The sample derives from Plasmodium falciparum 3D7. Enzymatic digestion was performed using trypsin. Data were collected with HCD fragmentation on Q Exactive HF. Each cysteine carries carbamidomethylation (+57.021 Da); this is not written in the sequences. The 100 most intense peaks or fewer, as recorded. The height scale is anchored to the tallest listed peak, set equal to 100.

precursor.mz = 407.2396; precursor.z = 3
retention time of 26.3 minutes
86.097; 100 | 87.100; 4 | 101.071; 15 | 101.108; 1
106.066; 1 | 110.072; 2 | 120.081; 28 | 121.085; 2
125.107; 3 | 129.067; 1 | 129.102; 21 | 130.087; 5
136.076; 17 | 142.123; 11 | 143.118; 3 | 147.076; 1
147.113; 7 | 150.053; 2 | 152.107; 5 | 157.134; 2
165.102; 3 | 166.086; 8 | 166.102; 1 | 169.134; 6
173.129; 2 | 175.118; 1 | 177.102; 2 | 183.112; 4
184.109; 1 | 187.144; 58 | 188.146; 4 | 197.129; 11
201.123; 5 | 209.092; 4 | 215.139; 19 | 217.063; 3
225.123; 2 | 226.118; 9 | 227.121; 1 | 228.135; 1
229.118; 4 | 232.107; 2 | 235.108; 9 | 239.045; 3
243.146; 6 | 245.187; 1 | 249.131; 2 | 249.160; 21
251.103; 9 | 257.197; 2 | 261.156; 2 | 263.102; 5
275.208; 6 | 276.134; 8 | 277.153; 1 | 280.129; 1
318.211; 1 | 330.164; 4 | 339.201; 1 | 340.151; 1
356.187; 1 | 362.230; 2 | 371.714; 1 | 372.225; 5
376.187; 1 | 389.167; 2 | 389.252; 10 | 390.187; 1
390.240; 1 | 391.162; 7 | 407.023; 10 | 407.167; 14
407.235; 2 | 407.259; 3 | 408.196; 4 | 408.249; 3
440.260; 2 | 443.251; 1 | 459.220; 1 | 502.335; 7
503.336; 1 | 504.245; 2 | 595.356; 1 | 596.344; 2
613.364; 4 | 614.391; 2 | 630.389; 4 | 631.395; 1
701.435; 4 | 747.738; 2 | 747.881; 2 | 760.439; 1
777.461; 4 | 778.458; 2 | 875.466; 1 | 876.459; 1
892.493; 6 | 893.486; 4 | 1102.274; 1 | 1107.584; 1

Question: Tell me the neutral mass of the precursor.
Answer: A neutral mass of 1218.697 Da follows from (m/z − 1.00728) × 3.

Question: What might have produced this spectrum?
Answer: LTLDFQINKK
Conf.: secure, 99%

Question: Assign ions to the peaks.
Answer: 86.097 [immonium L/I], 87.100 [immonium L/I+i], 101.071 [immonium Q], 101.108 [immonium K], 120.081 [immonium F], 121.085 [immonium F+i], 129.102 [y(1)-H2O], 130.087 [y(1)-NH3], 147.113 [y(1)], 187.144 [a(2)], 188.146 [a(2)+i], 197.129 [b(2)-H2O], 201.123 [int(LD-CO)], 215.139 [b(2)], 228.135 [int(IN)], 229.118 [int(LD)], 235.108 [int(DF-CO)], 243.146 [int(NK)], 257.197 [y(2)-H2O], 263.102 [int(DF)], 275.208 [y(2)], 276.134 [int(FQ)], 330.164 [int(TLD)], 372.225 [y(3)-NH3], 376.187 [int(LDF)], 389.252 [y(3)], 391.162 [int(DFQ)], 443.251 [b(4)], 502.335 [y(4)], 503.336 [y(4)+i], 504.245 [int(LDFQ)], 613.364 [y(5)-NH3], 630.389 [y(5)], 631.395 [y(5)+i], 760.439 [y(6)-NH3], 777.461 [y(6)], 778.458 [y(6)+i], 875.466 [y(7)-NH3], 892.493 [y(7)]